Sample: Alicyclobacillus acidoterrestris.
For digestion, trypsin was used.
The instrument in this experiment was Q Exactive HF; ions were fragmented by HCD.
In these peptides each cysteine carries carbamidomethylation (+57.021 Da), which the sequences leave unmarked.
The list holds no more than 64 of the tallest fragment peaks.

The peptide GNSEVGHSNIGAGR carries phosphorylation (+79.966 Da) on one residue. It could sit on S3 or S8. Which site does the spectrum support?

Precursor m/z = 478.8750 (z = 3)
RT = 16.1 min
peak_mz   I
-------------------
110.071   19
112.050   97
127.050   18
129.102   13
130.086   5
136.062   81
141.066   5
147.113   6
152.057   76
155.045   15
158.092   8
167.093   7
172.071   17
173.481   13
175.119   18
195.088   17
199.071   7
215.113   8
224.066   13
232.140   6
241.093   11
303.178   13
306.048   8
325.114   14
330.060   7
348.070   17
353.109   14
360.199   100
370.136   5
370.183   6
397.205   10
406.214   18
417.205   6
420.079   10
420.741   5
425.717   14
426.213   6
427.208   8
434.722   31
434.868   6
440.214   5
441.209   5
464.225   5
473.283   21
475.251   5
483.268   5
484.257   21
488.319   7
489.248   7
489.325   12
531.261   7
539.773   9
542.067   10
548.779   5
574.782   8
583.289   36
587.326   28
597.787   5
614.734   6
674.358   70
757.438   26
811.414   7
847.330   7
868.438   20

The site is S3: GNS(+79.97)EVGHSNIGAGR. Modification at S3 explains y9++ at 434.722, y10++ at 484.257 and y7 at 674.358; modification at S8 does not.

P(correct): 99%
Identified fragments:
| m/z | ion |
|---|---|
| 175.12 | y1 |
| 232.14 | y2 |
| 303.18 | y3 |
| 360.20 | y4 |
| 473.28 | y5 |
| 587.33 | y6 |
| 674.36 | y7 |
| 811.41 | y8 |
| 406.21 | y8++ |
| 868.44 | y9 |
| 434.72 | y9++ |
| 484.26 | y10++ |
| 548.78 | y11++ |
| 172.07 | b2 |
| 158.09 | y1-NH3 |
| 215.11 | y2-NH3 |
| 397.21 | y8-H2O++ |
| 425.72 | y9-H2O++ |
| 426.21 | y9-NH3++ |
| 475.25 | y10-H2O++ |
| 539.77 | y11-H2O++ |
| 583.29 | y12-H3PO4++ |
| 155.05 | b2-NH3 |
| 241.09 | b3-H3PO4 |
| 370.14 | b4-H3PO4 |
| 167.09 | GH-CO internal |
| 195.09 | GH internal |
| 110.07 | imm H |